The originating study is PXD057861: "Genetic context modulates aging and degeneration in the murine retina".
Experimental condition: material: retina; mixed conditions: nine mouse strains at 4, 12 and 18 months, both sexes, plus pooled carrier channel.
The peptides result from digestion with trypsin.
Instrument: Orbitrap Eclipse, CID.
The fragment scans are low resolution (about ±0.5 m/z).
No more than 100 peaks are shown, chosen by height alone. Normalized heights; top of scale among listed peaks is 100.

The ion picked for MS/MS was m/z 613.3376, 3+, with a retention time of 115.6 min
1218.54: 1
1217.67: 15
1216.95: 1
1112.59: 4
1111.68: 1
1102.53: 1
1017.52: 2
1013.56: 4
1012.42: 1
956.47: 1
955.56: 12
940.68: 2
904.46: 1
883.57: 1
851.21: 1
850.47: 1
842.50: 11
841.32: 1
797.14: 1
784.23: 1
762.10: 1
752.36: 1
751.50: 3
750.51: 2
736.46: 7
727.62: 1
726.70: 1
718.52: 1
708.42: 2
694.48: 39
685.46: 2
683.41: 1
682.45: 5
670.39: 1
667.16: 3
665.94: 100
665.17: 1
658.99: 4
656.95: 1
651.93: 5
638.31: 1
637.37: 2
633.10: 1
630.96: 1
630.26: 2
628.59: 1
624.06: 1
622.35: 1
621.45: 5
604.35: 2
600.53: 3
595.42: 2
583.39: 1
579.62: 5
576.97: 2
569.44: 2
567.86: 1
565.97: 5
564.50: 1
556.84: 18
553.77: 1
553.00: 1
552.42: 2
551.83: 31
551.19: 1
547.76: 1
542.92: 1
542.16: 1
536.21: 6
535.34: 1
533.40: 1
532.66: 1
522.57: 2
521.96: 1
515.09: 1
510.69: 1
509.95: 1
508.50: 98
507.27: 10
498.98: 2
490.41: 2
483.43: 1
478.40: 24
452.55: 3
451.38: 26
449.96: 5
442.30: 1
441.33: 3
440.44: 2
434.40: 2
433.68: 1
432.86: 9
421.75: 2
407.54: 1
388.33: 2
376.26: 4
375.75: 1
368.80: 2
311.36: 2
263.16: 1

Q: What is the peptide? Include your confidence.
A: (tmtpro)-ETFC(cam)LFDIGK(tmtpro)
Probability: 0.99

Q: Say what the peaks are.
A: 311.36 -> y3++; 368.80 -> y4++; 451.38 -> y1; 452.55 -> y1 isotope; 478.40 -> b5++; 498.98 -> y6++; 507.27 -> a2; 508.50 -> y2; 551.83 -> b6++; 600.53 -> b7-H2O++; 621.45 -> y3; 622.35 -> y3 isotope; 665.94 -> b8++; 682.45 -> b3; 683.41 -> b3 isotope; 685.46 -> b9-H2O++; 694.48 -> b9++; 736.46 -> y4; 842.50 -> b4; 955.56 -> b5; 956.47 -> b5 isotope; 1217.67 -> b7; 1218.54 -> b7 isotope

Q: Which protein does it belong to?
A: Interphotoreceptor matrix proteoglycan 1 (Impg1, Q8R1W8), residues 132 to 141.